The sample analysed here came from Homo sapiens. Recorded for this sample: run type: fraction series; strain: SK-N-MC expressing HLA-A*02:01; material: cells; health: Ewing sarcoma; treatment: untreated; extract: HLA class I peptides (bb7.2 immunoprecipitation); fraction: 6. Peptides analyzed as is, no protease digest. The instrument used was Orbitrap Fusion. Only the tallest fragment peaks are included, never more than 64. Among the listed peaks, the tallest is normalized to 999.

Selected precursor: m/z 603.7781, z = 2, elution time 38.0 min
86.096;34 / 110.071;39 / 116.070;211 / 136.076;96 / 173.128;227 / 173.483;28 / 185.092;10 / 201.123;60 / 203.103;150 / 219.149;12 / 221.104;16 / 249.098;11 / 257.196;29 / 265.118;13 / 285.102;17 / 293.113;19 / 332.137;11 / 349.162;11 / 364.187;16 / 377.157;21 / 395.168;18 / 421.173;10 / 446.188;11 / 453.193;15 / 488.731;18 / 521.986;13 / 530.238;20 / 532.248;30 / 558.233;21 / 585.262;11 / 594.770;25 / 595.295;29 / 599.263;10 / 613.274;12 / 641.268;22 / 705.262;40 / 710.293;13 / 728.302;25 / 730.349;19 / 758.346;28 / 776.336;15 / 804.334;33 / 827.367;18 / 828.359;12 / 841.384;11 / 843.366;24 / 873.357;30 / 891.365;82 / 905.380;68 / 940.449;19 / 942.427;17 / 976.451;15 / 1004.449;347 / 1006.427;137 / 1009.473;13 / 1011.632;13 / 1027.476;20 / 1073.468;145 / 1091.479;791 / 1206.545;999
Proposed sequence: SLYEQHM[Oxidation]VSP
Confidence: 99%
Modified residues: oxidation on M7 | Elemental formula: C52H79N13O18S | Monoisotopic mass: 1205.5387 Da | Mass error: +2.5 ppm | Matched intensity: 86% | Source protein: SLIT and NTRK-like protein 6 (SLITRK6, Q9H5Y7) | Organism: Homo sapiens | Residues whose order the peaks leave open: S1-L2, E4-H6
Marked peaks: y1 = 116.070; y2 = 203.103; y7 = 843.366; y8 = 1006.427; b2 = 201.123; b3 = 364.187; b6 = 758.346; b7 = 905.380; b7²⁺ = 453.193; b8 = 1004.449; b9 = 1091.479; y2-H2O = 185.092; y8-CH4SO = 942.427; b7-CH4SO = 841.384; b8-CH4SO = 940.449; b9-CH4SO = 1027.476; b9-H2O = 1073.468; a2 = 173.128; a6 = 730.349; a8 = 976.451; parent-H2O²⁺ = 594.770; parent = 1206.545; internal YE-CO = 265.118; internal HM[Oxidation] = 285.102; internal YE = 293.113; internal EQH-H2O = 377.157; internal EQH = 395.168; internal YEQ = 421.173; internal YEQH = 558.233; imm(L/I) = 86.096; imm(H) = 110.071; imm(Y) = 136.076